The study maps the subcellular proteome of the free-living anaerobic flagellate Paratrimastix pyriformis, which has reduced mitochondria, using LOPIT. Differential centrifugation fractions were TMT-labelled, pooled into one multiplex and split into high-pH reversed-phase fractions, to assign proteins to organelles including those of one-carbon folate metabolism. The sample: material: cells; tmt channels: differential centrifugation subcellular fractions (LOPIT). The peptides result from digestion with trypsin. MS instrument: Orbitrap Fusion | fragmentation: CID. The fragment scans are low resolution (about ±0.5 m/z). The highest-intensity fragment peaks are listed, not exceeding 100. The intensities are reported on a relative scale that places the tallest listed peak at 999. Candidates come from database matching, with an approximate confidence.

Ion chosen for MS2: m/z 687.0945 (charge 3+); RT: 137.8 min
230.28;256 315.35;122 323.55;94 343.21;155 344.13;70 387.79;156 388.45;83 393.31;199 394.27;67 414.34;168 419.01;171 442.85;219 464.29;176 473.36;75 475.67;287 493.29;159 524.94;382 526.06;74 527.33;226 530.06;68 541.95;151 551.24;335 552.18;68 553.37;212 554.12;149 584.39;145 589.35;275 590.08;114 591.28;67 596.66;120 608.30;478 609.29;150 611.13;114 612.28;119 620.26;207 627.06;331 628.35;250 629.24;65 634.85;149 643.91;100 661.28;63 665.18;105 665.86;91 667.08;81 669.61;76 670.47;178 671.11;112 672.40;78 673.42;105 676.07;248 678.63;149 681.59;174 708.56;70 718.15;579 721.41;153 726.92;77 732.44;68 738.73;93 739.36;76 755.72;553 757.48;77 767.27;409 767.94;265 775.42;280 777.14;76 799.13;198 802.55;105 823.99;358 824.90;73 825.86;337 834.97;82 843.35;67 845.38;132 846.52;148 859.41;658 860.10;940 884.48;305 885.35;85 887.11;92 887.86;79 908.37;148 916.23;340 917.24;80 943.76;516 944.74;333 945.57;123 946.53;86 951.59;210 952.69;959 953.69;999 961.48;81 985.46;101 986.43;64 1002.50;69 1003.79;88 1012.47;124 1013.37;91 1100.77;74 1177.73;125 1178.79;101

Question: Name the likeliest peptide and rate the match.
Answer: (+229.16)-IALGFGGVLVEELK(+229.16)R
Certainty: 0.99

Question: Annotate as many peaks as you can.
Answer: 315.35 a_1, 343.21 b_1, 414.34 b_2, 527.33 b_3, 584.39 b_4, 608.30 y_8++, 665.18 y_10++, 738.73 y_11++, 755.72 b_13-H2O++, 757.48 y_4-NH3, 767.27 y_12++, 823.99 y_13++, 845.38 b_7, 859.41 y_14++, 1002.50 y_6

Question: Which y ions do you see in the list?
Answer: y6, y8, y10, y11, y12, y13 and y14.

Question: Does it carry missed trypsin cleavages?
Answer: 1, after K14.

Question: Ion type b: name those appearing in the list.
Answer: b1, b2, b3, b4 and b7.